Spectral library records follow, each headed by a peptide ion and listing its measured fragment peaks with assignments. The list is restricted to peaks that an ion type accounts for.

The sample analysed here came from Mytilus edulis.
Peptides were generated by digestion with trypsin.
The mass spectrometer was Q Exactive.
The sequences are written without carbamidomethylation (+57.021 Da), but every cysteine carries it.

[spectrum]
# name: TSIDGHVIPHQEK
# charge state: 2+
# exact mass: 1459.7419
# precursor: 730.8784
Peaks
110.071[32] imm H
129.102[34] y1-H2O
147.113[9] y1
189.086[7] b2
235.118[23] internal PH
258.142[7] y2-H2O
266.122[6] internal HQ
294.153[5] internal GHV
363.177[9] internal PHQ
386.203[21] y3-H2O
387.184[18] y3-NH3
404.213[25] y3
409.178[5] internal DGHV
494.268[5] y8 2+
541.269[24] y4
580.289[8] y10 2+
583.281[26] a6
611.273[36] b6
638.323[100] y5
682.347[10] a7
710.340[42] b7
751.407[26] y6
823.431[37] b8
850.474[9] y7
1159.576[8] y10
Posterior probability: 0.99